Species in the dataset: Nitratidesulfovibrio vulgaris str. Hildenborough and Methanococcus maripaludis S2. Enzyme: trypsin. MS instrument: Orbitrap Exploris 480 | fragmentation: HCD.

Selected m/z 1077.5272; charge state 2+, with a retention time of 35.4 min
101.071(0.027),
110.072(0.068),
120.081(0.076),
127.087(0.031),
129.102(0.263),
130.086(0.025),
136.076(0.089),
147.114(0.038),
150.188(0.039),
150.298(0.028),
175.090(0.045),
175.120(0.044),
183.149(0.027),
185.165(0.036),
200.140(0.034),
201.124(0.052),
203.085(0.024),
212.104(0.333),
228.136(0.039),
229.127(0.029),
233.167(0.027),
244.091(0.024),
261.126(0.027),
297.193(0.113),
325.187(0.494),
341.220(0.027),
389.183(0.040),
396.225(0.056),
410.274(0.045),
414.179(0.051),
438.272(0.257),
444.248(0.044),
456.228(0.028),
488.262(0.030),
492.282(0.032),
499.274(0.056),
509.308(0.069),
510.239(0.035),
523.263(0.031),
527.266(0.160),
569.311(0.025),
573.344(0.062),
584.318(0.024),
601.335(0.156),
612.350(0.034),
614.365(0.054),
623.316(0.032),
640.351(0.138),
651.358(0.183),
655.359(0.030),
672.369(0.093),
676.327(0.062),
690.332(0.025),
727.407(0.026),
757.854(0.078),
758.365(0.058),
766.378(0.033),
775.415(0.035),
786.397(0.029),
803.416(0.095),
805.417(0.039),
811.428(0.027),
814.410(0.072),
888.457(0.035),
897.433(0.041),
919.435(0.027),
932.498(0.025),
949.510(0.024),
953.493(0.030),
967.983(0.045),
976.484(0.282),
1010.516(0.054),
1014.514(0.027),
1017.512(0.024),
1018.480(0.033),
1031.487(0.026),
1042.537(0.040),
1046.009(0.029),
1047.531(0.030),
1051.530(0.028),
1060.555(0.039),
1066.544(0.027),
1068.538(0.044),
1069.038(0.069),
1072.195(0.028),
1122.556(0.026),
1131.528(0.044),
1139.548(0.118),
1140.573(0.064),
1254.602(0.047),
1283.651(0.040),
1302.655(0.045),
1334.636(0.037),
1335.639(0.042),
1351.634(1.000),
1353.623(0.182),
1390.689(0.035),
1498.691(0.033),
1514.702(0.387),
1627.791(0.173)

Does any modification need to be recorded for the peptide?
Modifications to report: none.

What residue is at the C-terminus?
Arginine [R].

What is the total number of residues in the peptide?
18 residues in total.

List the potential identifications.
AMPNILYPDELMDKAYNR, almost certain

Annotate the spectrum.
mz,ion
175.120,y(1)
523.263,y(4)
651.358,y(5)
766.378,y(6)
897.433,y(7)
1010.516,y(8)
1139.548,y(9)
1254.602,y(10)
1351.634,y(11)
676.327,y(11)(2+)
1514.702,y(12)
757.854,y(12)(2+)
1627.791,y(13)
976.484,y(16)(2+)
203.085,b(2)
414.179,b(4)
527.266,b(5)
640.351,b(6)
803.416,b(7)
919.435,y(15)-17(2+)
967.983,y(16)-17(2+)
510.239,b(5)-17
623.316,b(6)-17
786.397,b(7)-17
175.090,a(2)
499.274,a(5)
775.415,a(7)
200.140,KA internal
212.104,PN internal
228.136,NI internal
261.126,YP internal
325.187,PNI internal
341.220,NIL internal
438.272,PNIL internal
456.228,MPNI internal
601.335,PNILY internal
136.076,immonium Y

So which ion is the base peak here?
m/z 1351.634 corresponds to y(11), i.e. the last 11 residues (PDELMDKAYNR), charge 1+.

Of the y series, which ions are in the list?
y1, y4, y5, y6, y7, y8, y9, y10, y11, y12, y13 and y16.